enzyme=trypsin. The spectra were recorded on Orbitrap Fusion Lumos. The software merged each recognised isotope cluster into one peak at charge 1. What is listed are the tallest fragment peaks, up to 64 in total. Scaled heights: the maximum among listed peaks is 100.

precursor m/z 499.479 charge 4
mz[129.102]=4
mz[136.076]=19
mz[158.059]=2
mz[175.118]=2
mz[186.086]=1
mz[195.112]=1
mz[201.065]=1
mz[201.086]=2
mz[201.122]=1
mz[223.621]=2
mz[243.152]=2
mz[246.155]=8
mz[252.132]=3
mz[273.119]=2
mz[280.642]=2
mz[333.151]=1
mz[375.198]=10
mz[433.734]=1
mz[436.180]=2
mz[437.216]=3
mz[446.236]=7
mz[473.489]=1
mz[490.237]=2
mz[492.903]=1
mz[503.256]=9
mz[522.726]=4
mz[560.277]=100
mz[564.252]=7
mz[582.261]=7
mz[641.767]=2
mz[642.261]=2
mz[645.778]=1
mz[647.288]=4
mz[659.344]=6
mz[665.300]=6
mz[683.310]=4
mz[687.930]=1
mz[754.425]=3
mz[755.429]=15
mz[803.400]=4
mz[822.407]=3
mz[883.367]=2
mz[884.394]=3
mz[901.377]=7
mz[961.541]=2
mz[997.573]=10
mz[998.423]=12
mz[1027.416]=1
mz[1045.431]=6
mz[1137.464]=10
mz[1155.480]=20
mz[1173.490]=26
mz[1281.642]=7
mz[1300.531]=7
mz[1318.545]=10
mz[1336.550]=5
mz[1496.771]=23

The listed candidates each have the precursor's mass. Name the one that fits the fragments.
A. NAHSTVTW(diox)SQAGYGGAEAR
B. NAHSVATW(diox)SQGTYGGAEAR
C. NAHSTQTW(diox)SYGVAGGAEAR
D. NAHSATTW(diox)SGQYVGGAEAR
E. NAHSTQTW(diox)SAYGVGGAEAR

Result: D, NAHSATTW(diox)SGQYVGGAEAR.

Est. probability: 0.90
Ion assignments:
136.076,immonium Y
175.118,y1
186.086,b2
201.086,int. AE
223.621,y4^2
246.155,y2
252.132,y5^2
273.119,int. SGQ
280.642,y6^2
333.151,b7-18^2
375.198,y3
436.180,int. SGQY
446.236,y4
503.256,y5
560.277,y6
564.252,b6-18
582.261,b6
659.344,y7
665.300,b7-18
683.310,b7
822.407,y8
883.367,b8-18
901.377,b8
1027.416,b10-18
1045.431,b10
1155.480,b11-18
1173.490,b11
1318.545,b12-18
1336.550,b12